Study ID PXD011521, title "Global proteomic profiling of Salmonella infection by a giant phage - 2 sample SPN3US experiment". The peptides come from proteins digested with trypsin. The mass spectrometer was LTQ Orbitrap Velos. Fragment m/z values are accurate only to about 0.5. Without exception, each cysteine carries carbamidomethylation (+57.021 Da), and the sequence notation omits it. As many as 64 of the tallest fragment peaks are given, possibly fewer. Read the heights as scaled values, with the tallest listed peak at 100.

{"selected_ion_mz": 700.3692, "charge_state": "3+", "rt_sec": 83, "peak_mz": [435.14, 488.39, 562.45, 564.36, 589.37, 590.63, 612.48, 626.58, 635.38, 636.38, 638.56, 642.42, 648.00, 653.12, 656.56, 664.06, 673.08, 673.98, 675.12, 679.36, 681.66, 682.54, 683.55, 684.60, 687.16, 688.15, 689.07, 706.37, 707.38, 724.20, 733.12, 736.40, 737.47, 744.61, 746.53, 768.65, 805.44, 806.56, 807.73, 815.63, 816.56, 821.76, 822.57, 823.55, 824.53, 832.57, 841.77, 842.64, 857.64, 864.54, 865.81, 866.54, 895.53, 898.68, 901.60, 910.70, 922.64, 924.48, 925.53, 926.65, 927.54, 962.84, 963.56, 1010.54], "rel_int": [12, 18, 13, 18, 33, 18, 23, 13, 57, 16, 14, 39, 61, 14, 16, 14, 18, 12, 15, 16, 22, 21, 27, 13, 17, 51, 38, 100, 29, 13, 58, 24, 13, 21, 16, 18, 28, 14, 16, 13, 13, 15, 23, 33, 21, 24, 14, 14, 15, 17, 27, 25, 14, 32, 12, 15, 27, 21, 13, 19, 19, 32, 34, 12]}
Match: AALISRPWDLGNVAAM(ox)LER
ID confidence: 0.99
Modified residues: oxidation on M16
Molecular formula: C92H151N27O27S
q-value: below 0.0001
Observed mass: 2098.086 Da
Ions assigned: 562.45: b10(2+), 564.36: y4, 612.48: b6, 635.38: y5, 636.38: y5 M+1, 648.00: b12(2+), 706.37: y6, 707.38: y6 M+1, 733.12: b14(2+), 744.61: y13(2+), 768.65: b15(2+), 805.44: y7, 806.56: y7 M+1, 822.57: y14(2+), 895.53: b8, 898.68: b17(2+), 922.64: y16(2+), 962.84: b18(2+), 1010.54: b9